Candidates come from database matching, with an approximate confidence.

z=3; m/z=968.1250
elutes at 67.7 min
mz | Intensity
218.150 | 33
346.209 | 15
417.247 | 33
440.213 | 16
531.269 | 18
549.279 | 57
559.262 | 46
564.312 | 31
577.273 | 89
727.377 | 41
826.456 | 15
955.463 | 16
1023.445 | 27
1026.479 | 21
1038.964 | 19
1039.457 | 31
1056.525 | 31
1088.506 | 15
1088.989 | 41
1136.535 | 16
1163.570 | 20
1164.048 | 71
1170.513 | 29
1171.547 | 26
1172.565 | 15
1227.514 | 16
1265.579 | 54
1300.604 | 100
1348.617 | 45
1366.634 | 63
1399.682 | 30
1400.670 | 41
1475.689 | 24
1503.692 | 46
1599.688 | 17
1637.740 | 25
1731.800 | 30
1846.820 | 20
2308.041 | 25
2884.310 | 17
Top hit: [Glu->pyro-Glu]-ENLTHPGYELETHVEDTEVYFAQAK (0.70)
Annotated peaks: y(2) = 218.150, y(3) = 346.209, y(4) = 417.247, y(5) = 564.312, y(6) = 727.377, y(7) = 826.456, y(9) = 1056.525, y(10) = 1171.547, y(11) = 1300.604, y(12) = 1399.682, b(4) = 440.213, b(5) = 577.273, b(9) = 1023.445, b(10) = 1136.535, b(11) = 1265.579, b(12) = 1366.634, b(13) = 1503.692, b(15) = 1731.800, b(16) = 1846.820, b(18)^2+ = 1038.964, b(19)^2+ = 1088.506, y(20)-H2O = 2308.041, b(5)-H2O = 559.262, b(12)-H2O = 1348.617, a(5) = 549.279, a(13) = 1475.689

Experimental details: This sample is of Sordaria macrospora origin. Recorded for this sample: strain: R19027 (wild type); genotype: wild type; genome: PRJNA391581; material: mycelium; time: 7 days; medium: BMM liquid medium; method: trypsin digestion, pH 8. The proteins were cleaved with trypsin.